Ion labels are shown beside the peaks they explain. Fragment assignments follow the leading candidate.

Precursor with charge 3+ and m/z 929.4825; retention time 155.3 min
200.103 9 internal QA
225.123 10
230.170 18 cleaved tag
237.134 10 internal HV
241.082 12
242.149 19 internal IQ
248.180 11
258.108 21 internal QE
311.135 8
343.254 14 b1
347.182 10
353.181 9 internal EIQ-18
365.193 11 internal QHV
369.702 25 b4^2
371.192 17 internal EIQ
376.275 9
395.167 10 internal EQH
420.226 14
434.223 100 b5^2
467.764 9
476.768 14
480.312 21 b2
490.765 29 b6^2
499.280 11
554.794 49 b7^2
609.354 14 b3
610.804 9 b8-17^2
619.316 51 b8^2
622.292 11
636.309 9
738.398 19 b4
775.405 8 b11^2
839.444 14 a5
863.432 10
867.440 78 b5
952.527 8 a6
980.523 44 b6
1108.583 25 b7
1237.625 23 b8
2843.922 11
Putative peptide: [+229.1629]-LHEEEIQELQAQIQEQHVQID - 90%
Monoisotopic mass: 2785.4085 Da
Error: +6.1 ppm
Backbone bonds with an ion: 9 of 20
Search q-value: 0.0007
Neutral mass: 2785.426 Da
Specificity: one end was not made by the enzyme
Residues whose order the peaks leave open: L9-A11, Q12-D21

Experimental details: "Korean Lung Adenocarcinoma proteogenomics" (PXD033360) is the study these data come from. Sample: Homo sapiens. Recorded for this sample: material: lung tissue; clinical group: never-smoker lung adenocarcinoma without EGFR or ALK alteration; extract: tryptic peptides, high-pH reversed-phase fraction, global proteome; fraction: 18. Digested with trypsin. The measurements used Q Exactive as the mass spectrometer and HCD for fragmentation.